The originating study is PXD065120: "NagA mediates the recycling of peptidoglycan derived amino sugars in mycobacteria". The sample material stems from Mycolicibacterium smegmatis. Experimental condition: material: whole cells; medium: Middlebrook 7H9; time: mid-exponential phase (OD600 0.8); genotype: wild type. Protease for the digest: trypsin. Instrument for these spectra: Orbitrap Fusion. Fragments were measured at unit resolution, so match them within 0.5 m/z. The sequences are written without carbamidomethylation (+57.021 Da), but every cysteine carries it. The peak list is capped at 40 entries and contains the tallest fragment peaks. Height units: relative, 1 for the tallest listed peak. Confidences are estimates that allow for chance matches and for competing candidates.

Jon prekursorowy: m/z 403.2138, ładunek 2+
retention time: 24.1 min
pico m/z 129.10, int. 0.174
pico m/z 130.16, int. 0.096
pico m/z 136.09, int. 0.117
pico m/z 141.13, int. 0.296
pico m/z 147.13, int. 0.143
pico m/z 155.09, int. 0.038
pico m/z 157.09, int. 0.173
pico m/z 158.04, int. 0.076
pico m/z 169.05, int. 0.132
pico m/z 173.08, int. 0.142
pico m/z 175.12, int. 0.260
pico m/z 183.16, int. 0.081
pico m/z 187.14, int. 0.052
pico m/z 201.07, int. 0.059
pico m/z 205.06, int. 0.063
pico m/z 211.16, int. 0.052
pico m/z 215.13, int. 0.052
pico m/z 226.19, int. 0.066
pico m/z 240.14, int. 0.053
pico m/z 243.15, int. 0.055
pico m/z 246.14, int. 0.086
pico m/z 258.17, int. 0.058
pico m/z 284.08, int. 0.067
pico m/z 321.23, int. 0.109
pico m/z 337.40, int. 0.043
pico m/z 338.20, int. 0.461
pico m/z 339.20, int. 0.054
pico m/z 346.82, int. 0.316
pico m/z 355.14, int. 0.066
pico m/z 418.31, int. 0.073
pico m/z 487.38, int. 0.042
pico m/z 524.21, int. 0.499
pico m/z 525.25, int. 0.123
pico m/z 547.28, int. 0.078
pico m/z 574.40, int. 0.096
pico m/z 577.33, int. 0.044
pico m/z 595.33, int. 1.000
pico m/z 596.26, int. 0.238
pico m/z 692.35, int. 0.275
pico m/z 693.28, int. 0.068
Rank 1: LPAGEYR
Chance of being right: 99%
Modifications: none
Theoretical neutral mass: 804.4130 Da
Precursor error: +0.1 ppm
Bonds covered: 6 of 6
Protein match: Pyruvate synthase (MSMEG_4646, A0R171)
Taxon: Mycolicibacterium smegmatis
Residues the ladder does not order: none
Assignments:
pico m/z 129.10, int. 0.174 (none)
pico m/z 130.16, int. 0.096 (none)
pico m/z 136.09, int. 0.117 (Imm-Y)
pico m/z 141.13, int. 0.296 (none)
pico m/z 147.13, int. 0.143 (none)
pico m/z 155.09, int. 0.038 (none)
pico m/z 157.09, int. 0.173 (y1-H2O)
pico m/z 158.04, int. 0.076 (none)
pico m/z 169.05, int. 0.132 (none)
pico m/z 173.08, int. 0.142 (none)
pico m/z 175.12, int. 0.260 (y1)
pico m/z 183.16, int. 0.081 (a2)
pico m/z 187.14, int. 0.052 (none)
pico m/z 201.07, int. 0.059 (none)
pico m/z 205.06, int. 0.063 (none)
pico m/z 211.16, int. 0.052 (b2)
pico m/z 215.13, int. 0.052 (none)
pico m/z 226.19, int. 0.066 (none)
pico m/z 240.14, int. 0.053 (none)
pico m/z 243.15, int. 0.055 (none)
pico m/z 246.14, int. 0.086 (none)
pico m/z 258.17, int. 0.058 (none)
pico m/z 284.08, int. 0.067 (none)
pico m/z 321.23, int. 0.109 (b4-H2O)
pico m/z 337.40, int. 0.043 (none)
pico m/z 338.20, int. 0.461 (y2)
pico m/z 339.20, int. 0.054 (b4)
pico m/z 346.82, int. 0.316 (y6²⁺)
pico m/z 355.14, int. 0.066 (none)
pico m/z 418.31, int. 0.073 (none)
pico m/z 487.38, int. 0.042 (none)
pico m/z 524.21, int. 0.499 (y4)
pico m/z 525.25, int. 0.123 (y4 iso1)
pico m/z 547.28, int. 0.078 (none)
pico m/z 574.40, int. 0.096 (none)
pico m/z 577.33, int. 0.044 (y5-H2O)
pico m/z 595.33, int. 1.000 (y5)
pico m/z 596.26, int. 0.238 (y5 iso1)
pico m/z 692.35, int. 0.275 (y6)
pico m/z 693.28, int. 0.068 (y6 iso1)